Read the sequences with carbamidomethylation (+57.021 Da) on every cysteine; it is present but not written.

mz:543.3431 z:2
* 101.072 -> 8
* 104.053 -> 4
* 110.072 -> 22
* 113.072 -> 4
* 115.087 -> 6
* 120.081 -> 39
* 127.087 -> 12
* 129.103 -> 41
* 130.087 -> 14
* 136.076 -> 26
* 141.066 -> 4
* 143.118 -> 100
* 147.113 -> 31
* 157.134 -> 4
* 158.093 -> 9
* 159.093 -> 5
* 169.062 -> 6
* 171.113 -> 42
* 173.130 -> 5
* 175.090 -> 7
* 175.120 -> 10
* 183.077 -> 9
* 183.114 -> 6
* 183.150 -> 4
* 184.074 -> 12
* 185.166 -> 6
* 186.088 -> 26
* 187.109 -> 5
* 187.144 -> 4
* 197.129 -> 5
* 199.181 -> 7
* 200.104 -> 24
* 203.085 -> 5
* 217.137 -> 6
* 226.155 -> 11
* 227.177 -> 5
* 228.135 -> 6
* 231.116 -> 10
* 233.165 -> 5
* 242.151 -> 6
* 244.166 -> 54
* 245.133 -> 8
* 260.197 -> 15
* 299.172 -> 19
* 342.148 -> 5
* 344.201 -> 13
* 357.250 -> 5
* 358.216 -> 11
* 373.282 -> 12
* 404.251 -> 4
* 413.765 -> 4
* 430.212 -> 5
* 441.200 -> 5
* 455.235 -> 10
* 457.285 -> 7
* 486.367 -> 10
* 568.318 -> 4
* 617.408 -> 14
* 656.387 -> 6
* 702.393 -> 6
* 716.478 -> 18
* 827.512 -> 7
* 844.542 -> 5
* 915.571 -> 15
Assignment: AVAQVMLLLK (99%)
PTMs: none
Molecular formula: C50H92N12O12S
Error: +3.5 ppm
Bond coverage: 8 of 9
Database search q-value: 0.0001
From protein: Uncharacterized protein (NCU02962, Q7SH07)
Residues: 131-140
Organism: Neurospora crassa
Stretches of unproven order: A1-V2
Interpreted peaks: 147.113 = y1+ +K, 260.197 = y2+ +L, 373.282 = y3+ +L, 486.367 = y4+ +L, 617.408 = y5+ +M, 716.478 = y6+ +V, 844.542 = y7+ +Q, 915.571 = y8+ +A, 171.113 = b2+ +AV, 242.151 = b3+ +A, 129.103 = y1-H2O+, 130.087 = y1-NH3+, 827.512 = y7-NH3+, 143.118 = a2+, 299.172 = int. VAQ, 344.201 = int. VML, 358.216 = int. MLL, 430.212 = int. AQVM, 457.285 = int. VMLL, 101.072 = imm. Q, 104.053 = imm. M

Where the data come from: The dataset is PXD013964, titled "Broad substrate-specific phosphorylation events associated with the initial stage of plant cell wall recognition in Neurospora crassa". The sample derives from Neurospora crassa. Sample details: strain: FGSC 2489; genotype: wild type; medium: Vogel's salts, pre-grown on 2% sucrose; treatment: D-xylose; dose: 2 mM; time: 2 minute. Cleaved with trypsin. The measurements were made on Q Exactive.